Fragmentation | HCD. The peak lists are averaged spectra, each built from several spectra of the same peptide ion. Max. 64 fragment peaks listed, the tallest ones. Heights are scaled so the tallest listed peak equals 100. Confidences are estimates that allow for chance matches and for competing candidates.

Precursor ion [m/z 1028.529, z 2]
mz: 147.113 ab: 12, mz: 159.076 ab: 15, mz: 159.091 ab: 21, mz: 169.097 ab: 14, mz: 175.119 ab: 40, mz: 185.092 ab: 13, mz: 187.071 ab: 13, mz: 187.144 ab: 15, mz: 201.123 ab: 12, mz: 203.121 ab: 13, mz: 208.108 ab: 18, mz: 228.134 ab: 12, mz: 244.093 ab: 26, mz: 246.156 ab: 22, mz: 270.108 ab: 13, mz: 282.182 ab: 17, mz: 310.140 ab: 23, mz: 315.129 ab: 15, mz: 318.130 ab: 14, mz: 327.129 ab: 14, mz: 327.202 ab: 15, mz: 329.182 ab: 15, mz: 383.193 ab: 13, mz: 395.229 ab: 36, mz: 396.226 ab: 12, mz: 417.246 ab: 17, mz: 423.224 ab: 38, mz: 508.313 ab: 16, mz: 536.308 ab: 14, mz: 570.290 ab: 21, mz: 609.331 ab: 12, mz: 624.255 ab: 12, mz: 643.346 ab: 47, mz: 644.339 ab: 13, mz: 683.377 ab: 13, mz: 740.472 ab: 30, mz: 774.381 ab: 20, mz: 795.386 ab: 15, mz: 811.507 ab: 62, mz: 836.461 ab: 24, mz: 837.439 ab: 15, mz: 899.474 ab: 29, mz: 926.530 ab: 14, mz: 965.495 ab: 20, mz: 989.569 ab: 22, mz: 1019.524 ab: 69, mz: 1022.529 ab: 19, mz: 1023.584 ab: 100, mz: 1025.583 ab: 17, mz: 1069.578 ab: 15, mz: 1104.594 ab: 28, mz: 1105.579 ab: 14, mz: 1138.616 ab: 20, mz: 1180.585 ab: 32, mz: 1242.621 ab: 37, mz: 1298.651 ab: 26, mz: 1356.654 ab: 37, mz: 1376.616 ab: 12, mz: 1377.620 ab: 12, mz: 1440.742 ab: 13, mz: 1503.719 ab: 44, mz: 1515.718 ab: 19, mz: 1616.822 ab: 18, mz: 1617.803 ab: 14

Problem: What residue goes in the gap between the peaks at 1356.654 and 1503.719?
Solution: Measured gap 147.065 versus residue mass 147.068: a match to phenylalanine (F).

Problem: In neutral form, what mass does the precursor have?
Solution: 2055.043 Da, obtained as 2 × (m/z − 1.00728).

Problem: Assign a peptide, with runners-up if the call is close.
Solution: QPTLLFNGYADQVASLYR
Match confidence: 0.99

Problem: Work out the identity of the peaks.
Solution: parent-H2O^2 1019.524, y13 1503.719, y1 175.119, b4-NH3 423.224, y11 1242.621, y12 1356.654, y7 836.461, b3-NH3 310.140, y9 1022.529, y14 1616.822, b2-H2O 208.108, internal ADQ 315.129, y14 M+1 1617.803, b5-NH3 536.308, b10 1105.579, b6-NH3 683.377, y5 609.331

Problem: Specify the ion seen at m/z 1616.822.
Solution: m/z 1616.822 = y14; the last 14 residues (LFNGYADQVASLYR), charge 1+.

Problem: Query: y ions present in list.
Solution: y1, y5, y7, y9, y11, y12, y13 and y14.